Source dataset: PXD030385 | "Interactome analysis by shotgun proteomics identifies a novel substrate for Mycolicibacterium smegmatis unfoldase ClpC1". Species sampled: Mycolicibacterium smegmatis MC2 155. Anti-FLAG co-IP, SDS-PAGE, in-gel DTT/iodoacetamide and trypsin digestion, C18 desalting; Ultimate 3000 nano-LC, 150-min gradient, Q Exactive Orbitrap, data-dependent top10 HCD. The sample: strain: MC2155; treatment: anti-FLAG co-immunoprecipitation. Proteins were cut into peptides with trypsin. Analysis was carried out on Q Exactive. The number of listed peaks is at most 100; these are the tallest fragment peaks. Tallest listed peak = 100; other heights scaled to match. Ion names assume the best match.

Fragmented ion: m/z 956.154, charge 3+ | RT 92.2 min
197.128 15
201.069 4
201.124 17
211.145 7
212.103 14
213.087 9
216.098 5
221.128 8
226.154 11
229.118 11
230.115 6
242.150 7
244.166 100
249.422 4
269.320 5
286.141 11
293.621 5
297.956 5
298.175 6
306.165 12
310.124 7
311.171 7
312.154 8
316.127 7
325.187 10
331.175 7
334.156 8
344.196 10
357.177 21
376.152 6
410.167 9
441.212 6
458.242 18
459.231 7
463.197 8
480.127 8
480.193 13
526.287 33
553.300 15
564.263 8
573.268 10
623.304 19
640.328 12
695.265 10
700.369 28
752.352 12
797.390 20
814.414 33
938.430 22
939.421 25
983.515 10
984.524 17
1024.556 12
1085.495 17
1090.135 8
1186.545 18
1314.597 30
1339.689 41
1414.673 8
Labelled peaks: y_2 +PK 244.166, y_5 +TYD 623.304, y_5^2 312.154, y_6 +E 752.352, y_7 +W 938.430, y_8 +F 1085.495, y_9 +T 1186.545, y_11 +GA 1314.597, b_3 +AGI 242.150, b_4 +D 357.177, b_6 +PV 553.300, b_7 +F 700.369, b_8 +N 814.414, b_10 +PL 1024.556, b_13 +SLD 1339.689, y_2-H2O 226.154, b_8-NH3 797.390, internal-PV 197.128, internal-LS 201.124, internal-PL 211.145, internal-NP 212.103, internal-DP 213.087, internal-ID 229.118, internal-GAT 230.115, internal-GID 286.141, internal-PLS 298.175, internal-WE 316.127, internal-NPL 325.187, internal-FW 334.156, internal-PVF 344.196, internal-YDP 376.152, internal-PVFN 458.242, internal-FWE 463.197, internal-PLSLD 526.287
Leading candidate: AGIDPVFNPLSLDIVGATFWETYDPK isolated at M+1 - 99%
Calculated mass: 2864.4273 Da; Intensity explained: 73%; Cleavages seen: 14 of 25; Protein match: Amino acid carrier protein (MSMEG_1052, A0QRB1); Species: Mycolicibacterium smegmatis; Precursor neutral mass: 2865.440 Da (M+1 peak); Order taken from the database: A1-I3, P5-V6, P9-L10, S11-D13, I14-V15, G16-A17, T22-D24, P25-K26